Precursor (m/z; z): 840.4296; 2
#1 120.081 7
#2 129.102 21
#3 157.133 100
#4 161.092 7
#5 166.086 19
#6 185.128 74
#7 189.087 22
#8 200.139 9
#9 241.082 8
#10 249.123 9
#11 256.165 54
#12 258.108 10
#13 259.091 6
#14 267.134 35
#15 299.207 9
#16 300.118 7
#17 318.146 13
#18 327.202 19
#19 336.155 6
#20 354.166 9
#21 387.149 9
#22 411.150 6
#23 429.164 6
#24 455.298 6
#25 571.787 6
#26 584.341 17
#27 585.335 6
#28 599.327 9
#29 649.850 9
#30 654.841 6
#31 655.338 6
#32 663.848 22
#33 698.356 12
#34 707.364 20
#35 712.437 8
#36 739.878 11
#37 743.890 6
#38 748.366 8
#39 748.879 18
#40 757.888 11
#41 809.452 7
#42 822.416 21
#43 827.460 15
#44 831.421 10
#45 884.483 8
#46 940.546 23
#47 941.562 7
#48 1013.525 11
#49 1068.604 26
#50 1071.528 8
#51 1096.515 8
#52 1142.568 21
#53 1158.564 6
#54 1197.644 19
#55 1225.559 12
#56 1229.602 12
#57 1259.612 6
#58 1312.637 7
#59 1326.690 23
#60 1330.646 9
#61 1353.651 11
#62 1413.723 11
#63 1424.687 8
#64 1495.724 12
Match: AIAAKEKDIQEESTF, 99%
Calculated monoisotopic mass: 1678.8414 Da; Mass error: +1.9 ppm; Bond coverage: 13 of 14; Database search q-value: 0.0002; Source protein: Leucine-rich PPR motif-containing protein, mitochondrial (LRPPRC, P42704); Position in protein: 60-74; Residues the ladder does not order: A1-I2
What each peak is:
- 166.086: y1+
- 267.134: y2+
- 354.166: y3+
- 1096.515: y9+
- 1225.559: y10+
- 1353.651: y11+
- 1424.687: y12+
- 1495.724: y13+
- 748.366: y13++
- 185.128: b2+
- 256.165: b3+
- 327.202: b4+
- 455.298: b5+
- 584.341: b6+
- 712.437: b7+
- 827.460: b8+
- 940.546: b9+
- 1068.604: b10+
- 1197.644: b11+
- 599.327: b11++
- 1326.690: b12+
- 663.848: b12++
- 1413.723: b13+
- 707.364: b13++
- 757.888: b14++
- 249.123: y2-H2O+
- 336.155: y3-H2O+
- 809.452: b8-H2O+
- 654.841: b12-H2O++
- 655.338: b12-NH3++
- 698.356: b13-H2O++
- 748.879: b14-H2O++
- 157.133: a2+
- 299.207: a4+
- 831.421: parent-H2O++
- 161.092: ST-CO internal
- 189.087: ST internal
- 200.139: AK internal
- 241.082: EE-H2O internal
- 258.108: QE internal
- 259.091: EE internal
- 387.149: QEE internal
- 120.081: imm. F

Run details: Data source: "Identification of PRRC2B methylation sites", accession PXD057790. The sample originates from Homo sapiens. Sample conditions: strain: HEK 293T; extract: chymotrypsin digest. Digestion was done with chymotrypsin. The spectra come from Q Exactive, and fragmentation was by HCD.